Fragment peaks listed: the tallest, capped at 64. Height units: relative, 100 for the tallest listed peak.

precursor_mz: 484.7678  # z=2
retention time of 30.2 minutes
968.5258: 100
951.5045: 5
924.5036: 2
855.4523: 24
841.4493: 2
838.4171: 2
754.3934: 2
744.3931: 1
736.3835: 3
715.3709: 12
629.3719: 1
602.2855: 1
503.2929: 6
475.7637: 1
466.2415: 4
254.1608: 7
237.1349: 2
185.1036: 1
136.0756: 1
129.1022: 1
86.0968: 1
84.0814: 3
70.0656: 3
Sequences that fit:
* PRPDGGRTL | 0.90
Theoretical neutral mass: 967.5199 Da; Precursor mass error: +1.2 ppm; Matched intensity: 75%; Bonds covered: 3 of 8; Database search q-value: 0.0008; Measured neutral mass: 967.521 Da
Assignments: 70.0656 = imm P | 86.0968 = imm L/I | 237.1349 = b2-NH3+ | 254.1608 = b2+ | 466.2415 = b4+ | 475.7637 = prec-H2O++ | 503.2929 = y5+ | 715.3709 = y7+ | 736.3835 = b7+ | 968.5258 = prec+

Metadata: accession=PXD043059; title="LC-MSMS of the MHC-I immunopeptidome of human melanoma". Material from Homo sapiens was analysed. Sample conditions: extract: MHC class I immunoprecipitated peptides. Proteolytic digestion was not part of the sample preparation. Source instrument: orbitrap.